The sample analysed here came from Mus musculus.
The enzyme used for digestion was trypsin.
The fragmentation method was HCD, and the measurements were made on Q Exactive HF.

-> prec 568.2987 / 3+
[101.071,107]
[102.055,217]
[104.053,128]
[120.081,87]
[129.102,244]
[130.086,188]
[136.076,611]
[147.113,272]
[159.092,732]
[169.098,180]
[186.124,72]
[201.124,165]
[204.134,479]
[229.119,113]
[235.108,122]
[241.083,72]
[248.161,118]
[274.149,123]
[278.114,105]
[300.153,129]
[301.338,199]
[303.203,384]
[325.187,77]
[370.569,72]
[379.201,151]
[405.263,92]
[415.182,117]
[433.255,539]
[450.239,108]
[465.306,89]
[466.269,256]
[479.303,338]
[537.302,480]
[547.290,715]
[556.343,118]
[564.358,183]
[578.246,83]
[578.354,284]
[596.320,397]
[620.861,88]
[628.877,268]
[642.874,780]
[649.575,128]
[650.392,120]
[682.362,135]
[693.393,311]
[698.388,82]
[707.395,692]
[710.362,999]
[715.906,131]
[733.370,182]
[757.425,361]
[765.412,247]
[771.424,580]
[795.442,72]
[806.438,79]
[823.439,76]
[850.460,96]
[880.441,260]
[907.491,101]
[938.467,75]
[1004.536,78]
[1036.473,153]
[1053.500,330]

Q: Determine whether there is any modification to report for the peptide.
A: No, none to report.

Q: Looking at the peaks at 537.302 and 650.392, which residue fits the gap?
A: The gap comes to 113.090. The residue that fits is leucine or isoleucine (L/I), residue mass 113.084.

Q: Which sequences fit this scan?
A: RLYYNLDDIAYVGK
Confidence in the match: 99%

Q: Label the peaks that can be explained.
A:
| m/z | ion |
|---|---|
| 147.113 | y1 |
| 204.134 | y2 |
| 303.203 | y3 |
| 466.269 | y4 |
| 537.302 | y5 |
| 650.392 | y6 |
| 765.412 | y7 |
| 880.441 | y8 |
| 433.255 | b3 |
| 596.320 | b4 |
| 710.362 | b5 |
| 823.439 | b6 |
| 938.467 | b7 |
| 1053.500 | b8 |
| 129.102 | y1-H2O |
| 130.086 | y1-NH3 |
| 186.124 | y2-H2O |
| 1036.473 | b8-NH3 |
| 405.263 | a3 |
| 682.362 | a5 |
| 300.153 | int DIA |
| 415.182 | int DDIA |
| 136.076 | imm(Y) |

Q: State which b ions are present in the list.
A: b3, b4, b5, b6, b7 and b8.

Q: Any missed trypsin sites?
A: Yes: after R1 (1 in all).

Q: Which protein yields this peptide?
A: Lipoamide acyltransferase component of branched-chain alpha-keto acid dehydrogenase complex, mitochondrial (Dbt, P53395), residues 120 to 133.

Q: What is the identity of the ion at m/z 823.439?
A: What appears at m/z 823.439 is b6, namely the first 6 residues (RLYYNL), charge 1+.